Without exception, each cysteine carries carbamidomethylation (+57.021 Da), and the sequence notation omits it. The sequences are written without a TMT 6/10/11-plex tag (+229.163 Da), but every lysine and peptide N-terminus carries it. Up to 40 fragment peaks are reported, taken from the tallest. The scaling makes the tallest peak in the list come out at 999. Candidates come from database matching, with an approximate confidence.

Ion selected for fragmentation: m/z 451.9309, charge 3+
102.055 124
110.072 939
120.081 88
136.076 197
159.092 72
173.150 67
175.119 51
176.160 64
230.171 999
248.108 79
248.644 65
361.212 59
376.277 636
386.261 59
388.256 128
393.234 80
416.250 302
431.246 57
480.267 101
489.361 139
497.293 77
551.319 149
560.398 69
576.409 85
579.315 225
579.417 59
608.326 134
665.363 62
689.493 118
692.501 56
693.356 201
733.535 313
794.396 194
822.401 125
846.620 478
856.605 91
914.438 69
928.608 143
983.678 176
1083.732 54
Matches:
- YSQADALK: 99%
Chemical formula: C55[13C]8H102N12[15N]2O18; Calculated monoisotopic mass: 1352.7706 Da; Mass error: +0.2 ppm; Intensity explained: 35%
Assigned peaks:
102.055 124 none
110.072 939 none
120.081 88 none
136.076 197 imm. Y
159.092 72 none
173.150 67 none
175.119 51 none
176.160 64 none
230.171 999 tag ion
248.108 79 none
248.644 65 none
361.212 59 none
376.277 636 y1
386.261 59 none
388.256 128 none
393.234 80 b1
416.250 302 none
431.246 57 none
480.267 101 b2
489.361 139 y2
497.293 77 none
551.319 149 none
560.398 69 y3
576.409 85 none
579.315 225 none
579.417 59 none
608.326 134 b3
665.363 62 none
689.493 118 none
692.501 56 none
693.356 201 none
733.535 313 none
794.396 194 b5
822.401 125 none
846.620 478 none
856.605 91 none
914.438 69 none
928.608 143 none
983.678 176 none
1083.732 54 none

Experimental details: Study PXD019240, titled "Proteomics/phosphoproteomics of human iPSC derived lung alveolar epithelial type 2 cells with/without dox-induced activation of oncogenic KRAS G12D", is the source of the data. Sample species: Homo sapiens. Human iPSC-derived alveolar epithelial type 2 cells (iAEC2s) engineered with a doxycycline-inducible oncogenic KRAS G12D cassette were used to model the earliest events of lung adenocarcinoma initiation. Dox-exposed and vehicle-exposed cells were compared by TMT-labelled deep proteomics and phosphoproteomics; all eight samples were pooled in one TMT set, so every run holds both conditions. Sample details: strain: iPSC line with NKX2-1 GFP and SFTPC tdTomato reporters; material: iPSC-derived alveolar epithelial type 2 cells; genotype: doxycycline-inducible KRAS G12D in AAVS1; extract: whole proteome; tmt mix: doxycycline vs vehicle. The proteins underwent trypsin digestion. Acquisition was done on Q Exactive HF-X. Fragment m/z values are singly charged equivalents where a charge could be assigned, and as recorded otherwise.